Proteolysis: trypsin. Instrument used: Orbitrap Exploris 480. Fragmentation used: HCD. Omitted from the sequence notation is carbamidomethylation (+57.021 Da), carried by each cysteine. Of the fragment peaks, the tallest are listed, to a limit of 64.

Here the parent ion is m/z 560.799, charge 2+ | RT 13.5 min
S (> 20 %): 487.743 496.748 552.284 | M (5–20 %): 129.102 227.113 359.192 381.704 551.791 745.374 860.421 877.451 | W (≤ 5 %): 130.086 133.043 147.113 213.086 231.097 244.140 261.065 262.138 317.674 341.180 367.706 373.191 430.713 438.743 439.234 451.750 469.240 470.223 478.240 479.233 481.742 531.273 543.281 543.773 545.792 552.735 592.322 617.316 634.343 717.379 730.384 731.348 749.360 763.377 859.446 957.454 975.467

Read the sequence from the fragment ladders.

The neutral mass of the precursor (m/z 560.799, 2+) is 1119.583 Da.

Take water plus a proton (19.018) as the start and read the y series from the C-terminus:
y1 147.113: +128.095 = K
y2 262.138: +115.025 = D
y3 359.192: +97.054 = P
y ion 730.384: +371.192 = a stretch that the mass alone does not identify
y ion 877.451: +147.067 = F
From the last y ion up to MH+: 243.14 = a gap consistent with D + K, or R + S

The b series is read from the N-terminus and starts from a proton (1.007):
b2 244.140: +243.133 = a gap consistent with D + K, or R + S
b4 478.240: +234.100 = a gap consistent with A + Y, or F + S, or H + P
b5 634.343: +156.103 = R
b7 859.446: +225.103 = a gap consistent with P + Q
The last b ion falls 243.13 short of MH+ minus water, which corresponds to a gap consistent with D + K, or R + S

Joining the ladders at b 478.240 and y 730.384: 87.03 = S
Joining the ladders at b 634.343 and y 359.192: 128.06 = Q

These singly charged ions give only part of the sequence: (243.133 Da)FSRQPDK.

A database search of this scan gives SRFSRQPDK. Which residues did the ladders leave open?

243.133: SR, 243.133 by calculation
Whole peptide: calculated 1119.579 Da, measured 1119.583.

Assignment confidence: 99%
Labelled peaks: 487.74 b8++ | 552.28 p-NH3++ | 551.79 p-H2O++ | 877.45 y7 | 227.11 b2-NH3 | 745.37 b6-NH3 | 860.42 y7-NH3 | 381.70 b6++ | 129.10 y1-H2O | 359.19 y3 | 147.11 y1 | 439.23 y7++ | 317.67 b5++ | 957.45 b8-NH3 | 244.14 b2 | 634.34 b5 | 430.71 y7-NH3++ | 130.09 y1-NH3 | 730.38 y6 | 617.32 b5-NH3 | 213.09 int. PD | 470.22 y4-NH3 | 469.24 y4-H2O | 859.45 b7 | 479.23 b8-NH3++ | 341.18 y3-H2O | 478.24 b4 | 262.14 y2